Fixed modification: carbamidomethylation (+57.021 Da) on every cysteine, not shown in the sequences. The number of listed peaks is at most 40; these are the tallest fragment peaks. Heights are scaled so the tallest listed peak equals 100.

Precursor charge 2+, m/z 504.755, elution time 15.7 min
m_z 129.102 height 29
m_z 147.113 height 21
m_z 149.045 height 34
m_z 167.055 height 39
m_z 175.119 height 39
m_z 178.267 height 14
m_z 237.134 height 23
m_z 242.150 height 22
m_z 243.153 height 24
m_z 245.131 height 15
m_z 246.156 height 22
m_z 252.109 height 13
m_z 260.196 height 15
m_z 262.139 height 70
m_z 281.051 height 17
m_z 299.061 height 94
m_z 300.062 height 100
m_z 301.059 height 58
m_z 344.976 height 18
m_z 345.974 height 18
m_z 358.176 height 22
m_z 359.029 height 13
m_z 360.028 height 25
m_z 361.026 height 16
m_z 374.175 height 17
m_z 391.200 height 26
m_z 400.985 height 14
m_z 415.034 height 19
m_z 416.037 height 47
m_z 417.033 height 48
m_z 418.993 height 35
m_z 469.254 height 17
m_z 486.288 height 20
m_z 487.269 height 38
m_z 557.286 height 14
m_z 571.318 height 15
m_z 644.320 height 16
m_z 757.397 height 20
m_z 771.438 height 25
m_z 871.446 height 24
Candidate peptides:
  HNLSPMPGR (highly likely, 90%)
Intensity explained: 11%
Taxon: Mus musculus
Measured neutral mass: 1007.495 Da
Explained peaks: y1 (175.119); b2 (252.109); y5 (557.286); y6 (644.320); y7 (757.397); y8 (871.446)

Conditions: Sample origin: Mus musculus. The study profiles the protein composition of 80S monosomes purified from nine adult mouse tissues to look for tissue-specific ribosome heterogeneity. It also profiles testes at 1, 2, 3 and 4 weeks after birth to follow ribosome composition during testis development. Recorded for this sample: material: liver; time: adult; extract: 80S ribosome (monosome) proteins. Proteins were digested with trypsin. The measurements used Orbitrap Fusion Lumos as the mass spectrometer and HCD for fragmentation.